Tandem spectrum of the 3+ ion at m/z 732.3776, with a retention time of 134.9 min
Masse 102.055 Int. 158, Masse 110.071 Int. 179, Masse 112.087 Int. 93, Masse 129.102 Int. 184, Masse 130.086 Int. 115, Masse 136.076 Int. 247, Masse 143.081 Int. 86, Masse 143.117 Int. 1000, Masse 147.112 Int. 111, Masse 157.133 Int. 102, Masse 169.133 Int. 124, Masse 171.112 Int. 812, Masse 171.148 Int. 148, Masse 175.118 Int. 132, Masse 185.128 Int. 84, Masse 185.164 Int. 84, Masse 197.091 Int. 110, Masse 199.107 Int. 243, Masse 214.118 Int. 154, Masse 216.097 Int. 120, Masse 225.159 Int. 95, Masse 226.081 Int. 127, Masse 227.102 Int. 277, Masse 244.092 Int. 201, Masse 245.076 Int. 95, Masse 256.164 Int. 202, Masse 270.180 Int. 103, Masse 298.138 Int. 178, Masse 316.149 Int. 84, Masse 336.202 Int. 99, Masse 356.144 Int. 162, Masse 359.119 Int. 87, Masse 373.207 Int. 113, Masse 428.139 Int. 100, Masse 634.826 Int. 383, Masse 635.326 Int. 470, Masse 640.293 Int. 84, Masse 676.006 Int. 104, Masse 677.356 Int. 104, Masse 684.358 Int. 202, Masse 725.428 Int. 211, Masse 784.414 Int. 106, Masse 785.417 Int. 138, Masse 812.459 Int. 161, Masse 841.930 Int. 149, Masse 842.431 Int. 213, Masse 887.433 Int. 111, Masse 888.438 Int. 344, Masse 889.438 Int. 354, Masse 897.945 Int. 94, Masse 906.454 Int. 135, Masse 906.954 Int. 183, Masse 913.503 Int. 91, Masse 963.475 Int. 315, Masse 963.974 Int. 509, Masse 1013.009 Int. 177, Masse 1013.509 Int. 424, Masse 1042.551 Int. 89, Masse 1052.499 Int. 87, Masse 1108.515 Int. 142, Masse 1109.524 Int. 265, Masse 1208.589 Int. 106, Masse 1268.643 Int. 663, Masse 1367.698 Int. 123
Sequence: AVVNEDSIVPEETSPVRPEK
Est. probability: 0.99
Calculated mass: 2194.1117 Da
Precursor error: -0.4 ppm
Explained intensity: 71%
Cleavages seen: 13 of 19
Taxon: Brugia malayi
Order not fixed by the main ion series: A1-V2, S7-I8, P10-E11, P15-R17, P18-E19
Annotated peaks:
Masse 102.055 Int. 158 <Imm-E>, Masse 110.071 Int. 179 <?>, Masse 112.087 Int. 93 <Imm-R-NH3>, Masse 129.102 Int. 184 <y1-H2O>, Masse 130.086 Int. 115 <y1-NH3>, Masse 136.076 Int. 247 <?>, Masse 143.081 Int. 86 <?>, Masse 143.117 Int. 1000 <a2>, Masse 147.112 Int. 111 <y1>, Masse 157.133 Int. 102 <?>, Masse 169.133 Int. 124 <?>, Masse 171.112 Int. 812 <b2>, Masse 171.148 Int. 148 <?>, Masse 175.118 Int. 132 <?>, Masse 185.128 Int. 84 <?>, Masse 185.164 Int. 84 <?>, Masse 197.091 Int. 110 <?>, Masse 199.107 Int. 243 <internal PE-CO>, Masse 214.118 Int. 154 <internal VN>, Masse 216.097 Int. 120 <internal NE-CO>, Masse 225.159 Int. 95 <?>, Masse 226.081 Int. 127 <internal NE-H2O>, Masse 227.102 Int. 277 <internal PE>, Masse 244.092 Int. 201 <internal NE>, Masse 245.076 Int. 95 <internal ED>, Masse 256.164 Int. 202 <?>, Masse 270.180 Int. 103 <b3>, Masse 298.138 Int. 178 <internal DSI-H2O>, Masse 316.149 Int. 84 <internal DSI>, Masse 336.202 Int. 99 <?>, Masse 356.144 Int. 162 <internal PEE>, Masse 359.119 Int. 87 <internal NED>, Masse 373.207 Int. 113 <y3>, Masse 428.139 Int. 100 <?>, Masse 634.826 Int. 383 <y11++>, Masse 635.326 Int. 470 <y11++ isotope>, Masse 640.293 Int. 84 <?>, Masse 676.006 Int. 104 <?>, Masse 677.356 Int. 104 <?>, Masse 684.358 Int. 202 <y12++>, Masse 725.428 Int. 211 <y6>, Masse 784.414 Int. 106 <y14++>, Masse 785.417 Int. 138 <?>, Masse 812.459 Int. 161 <y7>, Masse 841.930 Int. 149 <y15++>, Masse 842.431 Int. 213 <y15++ isotope>, Masse 887.433 Int. 111 <?>, Masse 888.438 Int. 344 <?>, Masse 889.438 Int. 354 <?>, Masse 897.945 Int. 94 <y16-NH3++>, Masse 906.454 Int. 135 <y16++>, Masse 906.954 Int. 183 <y16++ isotope>, Masse 913.503 Int. 91 <y8>, Masse 963.475 Int. 315 <y17++>, Masse 963.974 Int. 509 <y17++ isotope>, Masse 1013.009 Int. 177 <y18++>, Masse 1013.509 Int. 424 <y18++ isotope>, Masse 1042.551 Int. 89 <y9>, Masse 1052.499 Int. 87 <?>, Masse 1108.515 Int. 142 <?>, Masse 1109.524 Int. 265 <?>, Masse 1208.589 Int. 106 <?>, Masse 1268.643 Int. 663 <y11>, Masse 1367.698 Int. 123 <?>

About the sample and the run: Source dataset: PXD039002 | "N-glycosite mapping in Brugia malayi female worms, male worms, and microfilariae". The sample was sourced from Brugia malayi. Experimental condition: material: whole worms; time: adult male; treatment: PNGase F deglycosylation in 18O water; extract: total tryptic peptides (no enrichment). The proteins were cleaved with trypsin. Measured on Q Exactive.